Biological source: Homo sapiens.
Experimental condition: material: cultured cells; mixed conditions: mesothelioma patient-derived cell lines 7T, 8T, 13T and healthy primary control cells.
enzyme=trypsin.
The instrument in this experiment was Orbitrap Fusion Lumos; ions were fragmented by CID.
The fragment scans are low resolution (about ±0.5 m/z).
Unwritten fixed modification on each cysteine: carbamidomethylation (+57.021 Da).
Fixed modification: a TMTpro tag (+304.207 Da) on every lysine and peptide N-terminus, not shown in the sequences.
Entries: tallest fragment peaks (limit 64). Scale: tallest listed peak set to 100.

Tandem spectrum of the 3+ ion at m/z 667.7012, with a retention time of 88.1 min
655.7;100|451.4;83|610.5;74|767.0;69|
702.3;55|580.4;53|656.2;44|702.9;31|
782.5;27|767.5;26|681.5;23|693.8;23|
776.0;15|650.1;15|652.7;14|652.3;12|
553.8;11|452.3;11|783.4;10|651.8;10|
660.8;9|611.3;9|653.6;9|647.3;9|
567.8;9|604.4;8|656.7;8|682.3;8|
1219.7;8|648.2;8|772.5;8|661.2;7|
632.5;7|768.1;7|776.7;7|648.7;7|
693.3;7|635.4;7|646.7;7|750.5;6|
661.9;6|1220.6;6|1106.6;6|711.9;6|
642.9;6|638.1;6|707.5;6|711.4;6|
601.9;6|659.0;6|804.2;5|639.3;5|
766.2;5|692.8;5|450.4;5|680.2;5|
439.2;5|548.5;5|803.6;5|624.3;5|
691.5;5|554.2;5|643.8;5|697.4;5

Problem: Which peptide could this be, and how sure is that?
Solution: WISDWNLTTEK (prob. 0.99)

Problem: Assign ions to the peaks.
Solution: 451.4 [y1 +K] | 580.4 [y2 +E] | 681.5 [y3 +T] | 782.5 [y4 +T] | 655.7 [y8++] | 604.4 [b2 +WI] | 691.5 [b3 +S] | 1106.6 [b6 +DWN] | 553.8 [b6++] | 1219.7 [b7 +L] | 610.5 [b7++] | 660.8 [b8++ +T] | 711.4 [b9++ +T] | 776.0 [b10++ +E] | 651.8 [b8-H2O++] | 702.3 [b9-H2O++] | 767.0 [b10-H2O++] | 452.3 [y1 M+1] | 682.3 [y3 M+1] | 783.4 [y4 M+1] | 1220.6 [b7 M+1]

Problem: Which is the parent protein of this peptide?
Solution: Eukaryotic translation initiation factor 3 subunit M (EIF3M, Q7L2H7), residues 150 to 160.

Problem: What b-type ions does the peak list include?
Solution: b2, b3, b6, b7, b8, b9 and b10.

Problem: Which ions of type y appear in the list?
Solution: y1, y2, y3, y4 and y8.